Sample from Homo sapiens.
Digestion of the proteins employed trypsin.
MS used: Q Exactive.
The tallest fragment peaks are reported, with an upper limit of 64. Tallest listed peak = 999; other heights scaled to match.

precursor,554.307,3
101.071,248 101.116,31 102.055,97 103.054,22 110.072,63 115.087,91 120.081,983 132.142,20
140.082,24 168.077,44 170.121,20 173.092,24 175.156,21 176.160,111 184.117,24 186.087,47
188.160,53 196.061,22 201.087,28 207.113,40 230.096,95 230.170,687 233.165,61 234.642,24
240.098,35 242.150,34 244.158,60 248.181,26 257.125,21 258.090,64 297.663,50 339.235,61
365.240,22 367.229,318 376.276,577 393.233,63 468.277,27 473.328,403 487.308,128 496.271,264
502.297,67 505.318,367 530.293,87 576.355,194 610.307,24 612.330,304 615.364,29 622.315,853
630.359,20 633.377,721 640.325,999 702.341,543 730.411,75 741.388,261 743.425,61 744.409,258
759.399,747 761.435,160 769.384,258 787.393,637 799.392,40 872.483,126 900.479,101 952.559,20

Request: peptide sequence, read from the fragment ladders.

A precursor at m/z 554.307 with charge 3+ means a neutral mass of 1659.899 Da.

y ladder, read from the C-terminal end, beginning with water plus a proton (19.018):
y1 376.276: +357.258 = K(+229.16)
y2 505.318: +129.042 = E
y3 576.355: +71.037 = A
y4 633.377: +57.022 = G
y5 761.435: +128.058 = Q
Delta (MH+ - last y): 899.47 = unidentified residues

b-ion ladder, read starting at the N-terminus, from a single proton (1.007):
b1 367.229: +366.222 = H with the terminal +229.16
b2 496.271: +129.042 = E
b4 640.325: +144.054 = a gap that fits G + S (order open)
b5 787.393: +147.068 = F
b6 900.479: +113.086 = L/I

That gives (+229.16)-HE[144.054]FLQGAEK(+229.16); these steps do not settle the rest. L stands for leucine or isoleucine, which have the same mass.

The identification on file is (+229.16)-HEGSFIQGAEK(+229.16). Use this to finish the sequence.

GS weighs 144.053, for the gap of 144.054.
Peptide mass: 1659.899 Da (calculated).

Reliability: firm
Annotation:
mz,ion
101.071,immonium Q
102.055,immonium E
110.072,immonium H
120.081,immonium F
173.092,internal AE-CO
184.117,b1++
186.087,internal QG
201.087,internal AE
230.170,tag ion
242.150,internal IQ
244.158,y2-H2O++
257.125,internal QGA
339.235,a1
367.229,b1
376.276,y1
468.277,a2
487.308,y2-H2O
496.271,b2
502.297,y7-H2O++
505.318,y2
576.355,y3
612.330,a4
615.364,y4-H2O
622.315,b4-H2O
633.377,y4
640.325,b4
743.425,y5-H2O
744.409,y5-NH3
759.399,a5
761.435,y5
769.384,b5-H2O
787.393,b5
872.483,a6
900.479,b6